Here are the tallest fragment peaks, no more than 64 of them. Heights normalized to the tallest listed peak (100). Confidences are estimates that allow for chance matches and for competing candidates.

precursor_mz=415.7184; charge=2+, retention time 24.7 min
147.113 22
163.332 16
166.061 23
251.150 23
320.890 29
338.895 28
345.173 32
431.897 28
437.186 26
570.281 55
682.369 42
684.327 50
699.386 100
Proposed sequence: MGRPQNK 95%
Modified residues: none; Molecular formula: C33H59N13O10S; Error: -0.7 ppm; Explained intensity: 64%; Cleavages seen: 4 of 6; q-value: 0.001
Peak identities:
147.113 22 y1
163.332 16 unknown
166.061 23 unknown
251.150 23 unknown
320.890 29 unknown
338.895 28 unknown
345.173 32 b3
431.897 28 unknown
437.186 26 unknown
570.281 55 b5
682.369 42 y6-NH3
684.327 50 b6
699.386 100 y6

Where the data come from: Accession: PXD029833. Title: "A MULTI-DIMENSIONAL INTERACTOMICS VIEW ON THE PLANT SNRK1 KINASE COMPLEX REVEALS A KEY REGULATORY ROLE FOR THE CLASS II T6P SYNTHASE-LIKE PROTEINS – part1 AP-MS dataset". The sample was prepared from Arabidopsis thaliana. GSrhino tag affinity purification on IgG magnetic beads from total protein extracts (some with DSP cross-linking or digitonin, or TAP), on-bead or in-solution Trypsin/Lys-C digestion, label-free LC-MS/MS on LTQ Orbitrap Velos or Q Exactive. Cleaved with trypsin.